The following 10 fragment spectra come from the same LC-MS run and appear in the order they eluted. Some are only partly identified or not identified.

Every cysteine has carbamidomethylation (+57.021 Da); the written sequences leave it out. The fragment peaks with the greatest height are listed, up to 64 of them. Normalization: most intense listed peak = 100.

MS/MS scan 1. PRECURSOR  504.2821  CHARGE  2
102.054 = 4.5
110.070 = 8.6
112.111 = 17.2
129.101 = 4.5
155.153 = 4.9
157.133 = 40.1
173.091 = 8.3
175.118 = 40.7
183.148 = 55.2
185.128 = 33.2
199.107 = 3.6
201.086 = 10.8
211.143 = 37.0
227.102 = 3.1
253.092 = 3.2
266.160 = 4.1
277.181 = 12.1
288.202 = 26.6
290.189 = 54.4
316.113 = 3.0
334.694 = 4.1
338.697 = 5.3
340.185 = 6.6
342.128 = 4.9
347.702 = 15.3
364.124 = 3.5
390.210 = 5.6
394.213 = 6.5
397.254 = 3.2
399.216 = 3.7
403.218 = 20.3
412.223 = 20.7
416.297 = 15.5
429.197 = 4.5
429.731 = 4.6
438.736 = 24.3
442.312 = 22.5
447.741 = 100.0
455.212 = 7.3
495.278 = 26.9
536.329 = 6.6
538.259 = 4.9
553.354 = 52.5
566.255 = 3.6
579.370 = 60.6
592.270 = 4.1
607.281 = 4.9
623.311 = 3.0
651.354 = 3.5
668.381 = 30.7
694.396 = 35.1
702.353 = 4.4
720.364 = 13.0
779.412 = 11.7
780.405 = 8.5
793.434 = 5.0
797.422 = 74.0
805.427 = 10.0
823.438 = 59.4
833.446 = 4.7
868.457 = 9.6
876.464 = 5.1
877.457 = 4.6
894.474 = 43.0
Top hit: unassigned

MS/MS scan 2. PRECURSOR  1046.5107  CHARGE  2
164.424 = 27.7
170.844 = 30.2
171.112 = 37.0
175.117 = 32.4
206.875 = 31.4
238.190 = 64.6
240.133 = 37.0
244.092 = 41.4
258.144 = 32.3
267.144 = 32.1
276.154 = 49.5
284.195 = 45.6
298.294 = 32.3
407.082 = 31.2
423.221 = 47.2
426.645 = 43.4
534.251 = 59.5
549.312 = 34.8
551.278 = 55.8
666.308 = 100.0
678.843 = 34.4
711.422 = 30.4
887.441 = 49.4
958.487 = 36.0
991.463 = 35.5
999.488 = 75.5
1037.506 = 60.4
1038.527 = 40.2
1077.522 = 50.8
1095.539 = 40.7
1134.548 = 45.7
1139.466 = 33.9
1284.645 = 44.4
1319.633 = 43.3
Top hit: (ac)-IKQHSHNAHFLADQFEK, good, 90%
Peak assignments: {"276.154": "y2", "423.221": "y3", "551.278": "y4", "666.308": "y5", "1134.548": "y9", "1319.633": "y11", "284.195": "b2", "549.312": "b4", "887.441": "b7", "958.487": "b8", "1095.539": "b9", "258.144": "y2-18", "534.251": "y4-17", "1077.522": "b9-18", "1037.506": "p-18^2", "244.092": "DQ internal"}

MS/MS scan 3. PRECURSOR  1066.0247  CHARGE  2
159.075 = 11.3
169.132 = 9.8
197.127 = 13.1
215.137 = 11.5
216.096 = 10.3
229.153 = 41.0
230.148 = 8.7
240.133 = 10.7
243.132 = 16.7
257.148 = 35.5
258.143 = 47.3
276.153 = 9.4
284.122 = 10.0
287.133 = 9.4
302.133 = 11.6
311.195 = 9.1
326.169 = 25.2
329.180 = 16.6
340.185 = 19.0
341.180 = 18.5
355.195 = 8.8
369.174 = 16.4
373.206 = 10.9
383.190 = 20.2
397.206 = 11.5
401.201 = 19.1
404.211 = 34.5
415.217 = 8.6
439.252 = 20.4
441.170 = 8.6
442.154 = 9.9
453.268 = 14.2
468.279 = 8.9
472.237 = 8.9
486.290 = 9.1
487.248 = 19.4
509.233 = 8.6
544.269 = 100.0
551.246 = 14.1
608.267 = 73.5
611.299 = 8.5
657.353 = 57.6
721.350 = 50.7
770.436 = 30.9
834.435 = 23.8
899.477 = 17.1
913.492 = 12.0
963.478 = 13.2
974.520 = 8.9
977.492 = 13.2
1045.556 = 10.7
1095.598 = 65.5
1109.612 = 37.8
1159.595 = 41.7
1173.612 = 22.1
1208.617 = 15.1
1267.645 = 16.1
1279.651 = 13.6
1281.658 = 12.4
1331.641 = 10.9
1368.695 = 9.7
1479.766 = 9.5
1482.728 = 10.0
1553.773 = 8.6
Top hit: IE(me)TGVANTGDPVEIIGM(ox)GAEK, fair, 75%
Peak assignments: {"276.153": "y2", "404.211": "y4", "551.246": "y5", "608.267": "y6", "721.350": "y7", "834.435": "y8", "963.478": "y9", "1159.595": "y11", "1331.641": "y13", "257.148": "b2", "415.217": "b4", "258.143": "y2-18", "329.180": "y3-18", "487.248": "y5-64", "544.269": "y6-64", "657.353": "y7-64", "770.436": "y8-64", "899.477": "y9-64", "1095.598": "y11-64", "1267.645": "y13-64", "1368.695": "y14-64", "1482.728": "y15-64", "1553.773": "y16-64", "340.185": "b3-18", "397.206": "b4-18", "229.153": "a2", "284.122": "E(me)TG-18 internal", "287.133": "ANT internal", "302.133": "E(me)TG internal", "326.169": "PVE internal", "369.174": "GDPV internal", "401.201": "E(me)TGV internal", "439.252": "PVEI internal"}

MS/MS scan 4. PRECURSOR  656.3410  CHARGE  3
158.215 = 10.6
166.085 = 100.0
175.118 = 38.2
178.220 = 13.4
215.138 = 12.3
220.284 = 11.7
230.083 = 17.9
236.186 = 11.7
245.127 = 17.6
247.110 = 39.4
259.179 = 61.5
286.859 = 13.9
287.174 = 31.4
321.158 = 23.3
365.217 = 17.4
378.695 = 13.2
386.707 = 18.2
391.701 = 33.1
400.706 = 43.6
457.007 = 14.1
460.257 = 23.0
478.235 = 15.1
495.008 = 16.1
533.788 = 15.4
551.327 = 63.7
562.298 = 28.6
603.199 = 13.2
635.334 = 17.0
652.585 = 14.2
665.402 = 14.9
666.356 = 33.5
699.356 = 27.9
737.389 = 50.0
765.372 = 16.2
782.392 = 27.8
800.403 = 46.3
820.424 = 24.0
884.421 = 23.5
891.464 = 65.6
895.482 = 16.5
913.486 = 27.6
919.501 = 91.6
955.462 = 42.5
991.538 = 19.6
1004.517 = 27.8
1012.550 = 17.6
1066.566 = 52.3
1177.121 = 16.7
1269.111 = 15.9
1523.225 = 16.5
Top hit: (+26)-IFFHQTLVAM(ox)ADTFKR, good, 85%
Peak assignments: {"175.118": "y1", "551.327": "y4", "666.356": "y5", "737.389": "y6", "884.421": "y7", "955.462": "y8", "478.235": "y8^2", "287.174": "b2", "699.356": "b5", "800.403": "b6", "400.706": "b6^2", "913.486": "b7", "1012.550": "b8", "820.424": "y7-64", "891.464": "y8-64", "782.392": "b6-18", "391.701": "b6-18^2", "895.482": "b7-18", "1066.566": "b9-17", "533.788": "b9-17^2", "259.179": "a2", "215.138": "TL internal"}

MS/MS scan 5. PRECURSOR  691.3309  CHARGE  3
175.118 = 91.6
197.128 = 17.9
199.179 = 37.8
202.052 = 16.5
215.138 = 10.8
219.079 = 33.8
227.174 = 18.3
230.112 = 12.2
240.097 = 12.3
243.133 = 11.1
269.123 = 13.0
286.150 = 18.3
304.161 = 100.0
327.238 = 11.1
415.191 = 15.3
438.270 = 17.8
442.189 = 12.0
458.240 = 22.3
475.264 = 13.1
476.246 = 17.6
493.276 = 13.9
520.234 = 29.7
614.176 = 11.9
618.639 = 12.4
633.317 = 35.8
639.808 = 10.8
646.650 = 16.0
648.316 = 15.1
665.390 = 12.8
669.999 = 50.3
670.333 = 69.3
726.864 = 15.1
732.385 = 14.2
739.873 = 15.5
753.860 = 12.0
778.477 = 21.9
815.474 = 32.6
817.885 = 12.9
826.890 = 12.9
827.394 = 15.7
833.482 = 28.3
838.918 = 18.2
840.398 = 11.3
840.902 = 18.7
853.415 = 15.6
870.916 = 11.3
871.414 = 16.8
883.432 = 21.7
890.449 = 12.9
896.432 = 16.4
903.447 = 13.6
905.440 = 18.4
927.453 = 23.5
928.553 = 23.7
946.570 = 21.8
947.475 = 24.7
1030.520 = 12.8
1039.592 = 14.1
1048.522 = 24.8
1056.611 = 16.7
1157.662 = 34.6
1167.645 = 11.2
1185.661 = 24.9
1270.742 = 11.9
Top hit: AM(ox)LEDIAILTGGTVISEER + a calcium ion in place of two protons (+37.947 Da) (site open), good, 90%
Peak assignments: {"175.118": "y1", "304.161": "y2", "520.234": "y4", "633.317": "y5", "732.385": "y6", "890.449": "y8", "947.475": "y9", "1048.522": "y10", "870.916": "y16^2", "927.453": "y17^2", "618.639": "y17^3", "219.079": "b2", "614.176": "b5", "286.150": "y2-18", "415.191": "y3-18", "1030.520": "y10-18", "669.999": "p-64^3", "670.333": "p-64^3 13C", "871.414": "y16^2 13C"}

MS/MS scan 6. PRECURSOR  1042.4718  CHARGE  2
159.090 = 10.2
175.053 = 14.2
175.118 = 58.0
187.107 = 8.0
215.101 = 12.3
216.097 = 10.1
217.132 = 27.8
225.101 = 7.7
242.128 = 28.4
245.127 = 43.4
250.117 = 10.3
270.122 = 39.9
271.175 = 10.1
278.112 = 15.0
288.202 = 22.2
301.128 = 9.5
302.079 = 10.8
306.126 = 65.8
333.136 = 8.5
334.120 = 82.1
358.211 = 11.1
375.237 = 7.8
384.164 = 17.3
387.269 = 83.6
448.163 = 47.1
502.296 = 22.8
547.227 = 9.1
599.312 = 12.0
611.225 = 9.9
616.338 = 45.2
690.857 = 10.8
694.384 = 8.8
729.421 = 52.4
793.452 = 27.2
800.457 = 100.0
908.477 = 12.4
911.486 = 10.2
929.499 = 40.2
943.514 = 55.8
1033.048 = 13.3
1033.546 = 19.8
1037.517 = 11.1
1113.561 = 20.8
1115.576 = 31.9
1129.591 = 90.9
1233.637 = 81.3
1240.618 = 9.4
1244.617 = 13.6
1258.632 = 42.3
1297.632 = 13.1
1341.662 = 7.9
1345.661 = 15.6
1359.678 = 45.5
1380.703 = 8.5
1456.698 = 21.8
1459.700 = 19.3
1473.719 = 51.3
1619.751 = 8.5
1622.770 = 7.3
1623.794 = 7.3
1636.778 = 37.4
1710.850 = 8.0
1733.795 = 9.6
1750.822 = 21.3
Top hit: M(ox)WNYNTE(me)WEALNDVLR, speculative, 35% or M(ox)WNYNTEWE(me)ALNDVLR, speculative, 30% or MW(ox)NYNTEWE(me)ALNDVLR, speculative, 25%
The doubt is over which residue is modified.
Peak assignments for the leading candidate: {"175.118": "y1", "288.202": "y2", "387.269": "y3", "502.296": "y4", "616.338": "y5", "729.421": "y6", "800.457": "y7", "929.499": "y8", "1115.576": "y9", "1258.632": "y10", "1359.678": "y11", "1473.719": "y12", "1636.778": "y13", "1750.822": "y14", "334.120": "b2", "448.163": "b3", "611.225": "b4", "271.175": "y2-17", "599.312": "y5-17", "911.486": "y8-18", "1240.618": "y10-18", "1341.662": "y11-18", "1456.698": "y12-17", "1619.751": "y13-17", "1733.795": "y14-17", "270.122": "b2-64", "384.164": "b3-64", "547.227": "b4-64", "306.126": "a2", "187.107": "DV-28 internal", "215.101": "DV internal", "216.097": "NT internal", "250.117": "NY-28 internal", "278.112": "NY internal", "301.128": "WN internal", "159.090": "imm W"}

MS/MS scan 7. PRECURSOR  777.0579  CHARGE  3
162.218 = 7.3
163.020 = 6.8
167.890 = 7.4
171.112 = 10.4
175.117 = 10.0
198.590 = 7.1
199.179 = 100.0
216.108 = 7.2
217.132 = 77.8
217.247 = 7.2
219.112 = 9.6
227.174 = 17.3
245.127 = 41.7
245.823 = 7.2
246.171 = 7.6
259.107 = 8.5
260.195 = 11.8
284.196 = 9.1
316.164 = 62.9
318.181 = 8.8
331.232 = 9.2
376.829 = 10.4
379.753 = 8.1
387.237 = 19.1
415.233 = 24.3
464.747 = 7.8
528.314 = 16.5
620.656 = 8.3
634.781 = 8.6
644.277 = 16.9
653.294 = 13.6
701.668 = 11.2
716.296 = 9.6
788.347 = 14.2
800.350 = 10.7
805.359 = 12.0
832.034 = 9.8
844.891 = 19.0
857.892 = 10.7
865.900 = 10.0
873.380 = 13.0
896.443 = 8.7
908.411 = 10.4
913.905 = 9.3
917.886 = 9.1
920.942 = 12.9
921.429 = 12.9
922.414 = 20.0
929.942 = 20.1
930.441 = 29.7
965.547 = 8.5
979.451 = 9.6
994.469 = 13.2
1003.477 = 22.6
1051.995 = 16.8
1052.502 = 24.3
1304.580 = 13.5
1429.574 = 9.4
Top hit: LIPFAVLVGDQEINSNSYALK and a calcium ion in place of two protons (+37.947 Da), position not fixed by the fragments, tentative, 40%
Peak assignments: {"260.195": "y2", "331.232": "y3", "896.443": "y8", "1304.580": "y11", "788.347": "y14^2", "844.891": "y15^2", "929.942": "y17^2", "1003.477": "y18^2", "1051.995": "y19^2", "701.668": "y19^3", "227.174": "b2", "644.277": "y11-17^2", "920.942": "y17-18^2", "921.429": "y17-17^2", "994.469": "y18-18^2", "199.179": "a2", "284.196": "AVL internal", "316.164": "PFA internal", "318.181": "FAV internal", "415.233": "PFAV internal", "528.314": "PFAVL internal", "930.441": "y17^2 13C", "1052.502": "y19^2 13C"}

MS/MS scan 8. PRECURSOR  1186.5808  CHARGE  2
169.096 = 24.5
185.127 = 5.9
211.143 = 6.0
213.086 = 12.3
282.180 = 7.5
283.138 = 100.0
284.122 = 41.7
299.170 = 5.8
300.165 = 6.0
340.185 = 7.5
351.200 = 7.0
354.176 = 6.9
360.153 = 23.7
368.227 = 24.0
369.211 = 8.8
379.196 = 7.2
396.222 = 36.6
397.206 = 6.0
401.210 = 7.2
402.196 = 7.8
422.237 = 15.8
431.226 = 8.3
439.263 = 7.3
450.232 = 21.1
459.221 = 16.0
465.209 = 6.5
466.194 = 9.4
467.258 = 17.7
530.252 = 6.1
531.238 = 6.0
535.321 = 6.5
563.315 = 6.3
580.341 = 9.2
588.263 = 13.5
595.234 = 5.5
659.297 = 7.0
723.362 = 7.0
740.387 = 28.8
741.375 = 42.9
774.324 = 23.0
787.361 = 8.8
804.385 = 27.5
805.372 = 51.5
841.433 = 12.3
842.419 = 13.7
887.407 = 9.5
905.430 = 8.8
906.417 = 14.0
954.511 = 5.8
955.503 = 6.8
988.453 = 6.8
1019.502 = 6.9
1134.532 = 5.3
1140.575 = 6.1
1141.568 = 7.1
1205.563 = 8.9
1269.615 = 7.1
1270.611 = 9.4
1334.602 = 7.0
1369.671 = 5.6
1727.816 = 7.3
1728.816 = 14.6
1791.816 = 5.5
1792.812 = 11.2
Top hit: ALPANLPDFVEADITPLEM(ox)GN(deam)K, good, 90%
Peak assignments: {"466.194": "y4", "595.234": "y5", "805.372": "y7", "906.417": "y8", "1019.502": "y9", "1134.532": "y10", "1205.563": "y11", "1334.602": "y12", "1792.812": "y16", "185.127": "b2", "282.180": "b3", "467.258": "b5", "580.341": "b6", "402.196": "y4-64", "531.238": "y5-64", "741.375": "y7-64", "787.361": "y7-18", "842.419": "y8-64", "955.503": "y9-64", "1141.568": "y11-64", "1270.611": "y12-64", "659.297": "y12-17^2", "1369.671": "y13-64", "1728.816": "y16-64", "450.232": "b5-17", "563.315": "b6-17", "439.263": "a5", "283.138": "PAN internal", "299.170": "ANL internal", "340.185": "PLE internal", "360.153": "PDF internal", "396.222": "LPAN internal", "459.221": "PDFV internal", "588.263": "PDFVE internal"}

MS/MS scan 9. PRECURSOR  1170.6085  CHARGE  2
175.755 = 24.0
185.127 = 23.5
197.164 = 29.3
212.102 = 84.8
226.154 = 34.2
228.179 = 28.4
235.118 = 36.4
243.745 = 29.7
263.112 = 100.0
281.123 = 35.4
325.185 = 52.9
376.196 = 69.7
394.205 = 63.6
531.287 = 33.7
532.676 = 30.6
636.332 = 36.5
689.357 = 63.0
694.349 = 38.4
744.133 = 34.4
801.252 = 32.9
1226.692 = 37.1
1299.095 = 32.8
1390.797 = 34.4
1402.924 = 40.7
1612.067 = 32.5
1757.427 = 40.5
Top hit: (ac)-THLLEAIANNIISDVYVNGNK, tentative, 40%
Peak assignments: {"531.287": "y5", "694.349": "y6", "281.123": "b2", "394.205": "b3", "636.332": "b5", "263.112": "b2-18", "376.196": "b3-18", "689.357": "b6-18", "185.127": "AI internal"}

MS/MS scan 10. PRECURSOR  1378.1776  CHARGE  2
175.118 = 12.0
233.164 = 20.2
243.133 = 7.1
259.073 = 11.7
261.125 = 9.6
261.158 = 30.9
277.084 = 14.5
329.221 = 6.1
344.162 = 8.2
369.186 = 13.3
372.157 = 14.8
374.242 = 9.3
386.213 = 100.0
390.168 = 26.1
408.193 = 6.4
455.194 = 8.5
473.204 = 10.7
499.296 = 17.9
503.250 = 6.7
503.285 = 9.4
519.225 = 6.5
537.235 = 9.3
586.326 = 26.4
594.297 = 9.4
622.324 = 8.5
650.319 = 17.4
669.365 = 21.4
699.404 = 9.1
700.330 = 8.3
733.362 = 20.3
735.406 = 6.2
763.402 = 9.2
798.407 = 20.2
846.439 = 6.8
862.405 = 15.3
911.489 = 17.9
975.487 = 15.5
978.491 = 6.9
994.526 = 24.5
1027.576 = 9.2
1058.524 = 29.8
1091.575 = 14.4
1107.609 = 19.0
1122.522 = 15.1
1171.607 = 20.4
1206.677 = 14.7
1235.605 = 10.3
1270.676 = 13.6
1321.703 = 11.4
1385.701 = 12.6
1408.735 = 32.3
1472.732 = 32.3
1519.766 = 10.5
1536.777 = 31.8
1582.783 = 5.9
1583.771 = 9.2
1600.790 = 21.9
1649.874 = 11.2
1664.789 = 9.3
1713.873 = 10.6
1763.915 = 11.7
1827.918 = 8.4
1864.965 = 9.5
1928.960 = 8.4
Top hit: FLIEM(ox)LTNLQSDVIMLEM(diox)SLPNR, tentative, 45% or FLIEM(ox)LTNLQSDVIM(diox)LEMSLPNR, tentative, 45%
The doubt is over which residue is modified.
Peak assignments for the leading candidate: {"175.118": "y1", "386.213": "y3", "499.296": "y4", "586.326": "y5", "1122.522": "y9", "1235.605": "y10", "1664.789": "y14", "261.158": "b2", "374.242": "b3", "503.285": "b4", "650.319": "b5", "763.402": "b6", "978.491": "b8", "1091.575": "b9", "369.186": "y3-17", "699.404": "b6-64", "846.439": "b7-18", "1027.576": "b9-64", "233.164": "a2", "622.324": "a5", "735.406": "a6", "372.157": "IEM(ox)-18 internal", "390.168": "IEM(ox) internal", "503.250": "LIEM(ox) internal"}

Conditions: Sample source (organism): Flavobacterium johnsoniae UW101. enzyme=trypsin. Spectra from Orbitrap Fusion Lumos.